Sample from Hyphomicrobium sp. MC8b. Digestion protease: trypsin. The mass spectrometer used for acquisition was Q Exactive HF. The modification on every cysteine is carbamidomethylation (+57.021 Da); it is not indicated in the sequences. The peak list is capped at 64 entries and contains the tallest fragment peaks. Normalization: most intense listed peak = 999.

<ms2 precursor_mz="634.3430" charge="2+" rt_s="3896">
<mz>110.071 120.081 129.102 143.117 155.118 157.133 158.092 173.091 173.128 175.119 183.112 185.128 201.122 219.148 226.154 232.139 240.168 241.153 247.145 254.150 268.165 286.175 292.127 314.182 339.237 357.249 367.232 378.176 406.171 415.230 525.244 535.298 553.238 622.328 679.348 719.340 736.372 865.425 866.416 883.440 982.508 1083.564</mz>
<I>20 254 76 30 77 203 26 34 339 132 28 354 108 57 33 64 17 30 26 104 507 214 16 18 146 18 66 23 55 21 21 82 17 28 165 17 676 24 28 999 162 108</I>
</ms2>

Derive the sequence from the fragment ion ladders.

The uncharged mass of the precursor at m/z 634.3430 (2+) is 1266.671 Da.

Take water plus a proton (19.018) as the start and read the y series from the C-terminus:
y1 175.119: +156.101 = R
y2 232.139: +57.020 = G
y? 535.298: +303.159 = perhaps F + R (order unknown)
y? 622.328: +87.030 = S
y? 679.348: +57.020 = G
y? 736.372: +57.024 = G
y? 883.440: +147.068 = F
y? 982.508: +99.068 = V
y? 1083.564: +101.056 = T
The whole peptide (MH+) lies 184.11 above the last y ion, matching perhaps A + L/I (order unknown)

In the b series, reading runs from the N-terminus and begins at a proton (1.007):
b2 185.128: +184.121 = perhaps A + L/I (order unknown)
b3 286.175: +101.047 = T

The steps fix [184.121]TVFGGS[303.159]GR, where a mass stands for residues that they leave open.

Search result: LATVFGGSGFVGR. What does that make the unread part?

The gap of 184.121 is LA, calculated 184.121.
The gap of 303.159 is GFV, calculated 303.158.
The whole peptide comes to 1266.672 Da, against 1266.671 measured.

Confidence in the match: 0.99
Fragment assignments: imm F 120.081, a(2) 157.133, y(1)-NH3 158.092, internal AT 173.091, internal TV-CO 173.128, y(1) 175.119, internal TV-H2O 183.112, b(2) 185.128, internal TV 201.122, internal VF-CO 219.148, y(2) 232.139, internal VF 247.145, b(3)-H2O 268.165, b(3) 286.175, internal SGF 292.127, y(3)-NH3 314.182, b(4)-H2O 367.232, y(5) 535.298, y(6) 622.328, y(7) 679.348, y(8)-NH3 719.340, y(8) 736.372, y(9)-H2O 865.425, y(9)-NH3 866.416, y(9) 883.440, y(10) 982.508, y(11) 1083.564